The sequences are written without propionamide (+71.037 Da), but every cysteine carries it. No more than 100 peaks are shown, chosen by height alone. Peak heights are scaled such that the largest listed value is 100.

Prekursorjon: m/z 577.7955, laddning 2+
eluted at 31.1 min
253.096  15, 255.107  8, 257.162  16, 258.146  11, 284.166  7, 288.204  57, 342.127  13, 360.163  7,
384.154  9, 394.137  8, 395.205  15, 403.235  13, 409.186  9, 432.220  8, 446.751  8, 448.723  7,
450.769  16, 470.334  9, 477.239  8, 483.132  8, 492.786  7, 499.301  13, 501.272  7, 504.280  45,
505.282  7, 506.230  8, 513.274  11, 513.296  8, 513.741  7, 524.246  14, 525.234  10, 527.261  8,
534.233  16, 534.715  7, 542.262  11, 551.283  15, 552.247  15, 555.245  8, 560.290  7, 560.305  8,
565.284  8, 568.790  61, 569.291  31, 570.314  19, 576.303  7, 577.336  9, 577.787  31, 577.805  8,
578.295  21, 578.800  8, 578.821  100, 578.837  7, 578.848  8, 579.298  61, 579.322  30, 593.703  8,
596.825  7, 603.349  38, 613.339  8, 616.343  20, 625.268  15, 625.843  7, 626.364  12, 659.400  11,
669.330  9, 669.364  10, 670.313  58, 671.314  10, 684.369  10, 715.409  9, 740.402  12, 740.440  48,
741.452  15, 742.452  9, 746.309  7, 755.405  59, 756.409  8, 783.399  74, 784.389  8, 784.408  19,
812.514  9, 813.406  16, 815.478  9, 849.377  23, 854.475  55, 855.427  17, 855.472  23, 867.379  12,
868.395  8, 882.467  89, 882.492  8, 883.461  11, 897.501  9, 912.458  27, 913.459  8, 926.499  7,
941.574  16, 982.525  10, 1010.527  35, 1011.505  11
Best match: ELGDHVTN[+0.9840]LR, 99%
Elemental formula: C48H79N15O18; Monoisotopic mass: 1153.5728 Da; Intensity explained: 23%; From protein: Ferritin heavy chain (FTH1, P02794); Precursor neutral mass: 1153.576 Da; Residues the ladder does not order: L9-R10
Annotation:
288.204 → y(2)
403.235 → y(3)
504.280 → y(4)
603.349 → y(5)
740.402 → y(6)
855.427 → y(7)
912.458 → y(8)
513.274 → y(9)++
552.247 → b(5)
867.379 → b(8)
534.233 → b(5)-H2O
849.377 → b(8)-H2O
524.246 → a(5)
568.790 → prec-H2O++
409.186 → internal GDHV
505.282 → y(4) 13C
569.291 → prec-H2O++ 13C
913.459 → y(8) 13C

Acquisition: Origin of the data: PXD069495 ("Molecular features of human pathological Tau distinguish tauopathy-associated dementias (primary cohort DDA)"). The sample material stems from Homo sapiens. Experimental condition: material: cerebral cortex; clinical group: Alzheimer disease; extract: sarkosyl-insoluble fraction. For digestion, trypsin was used. MS used: timsTOF Pro.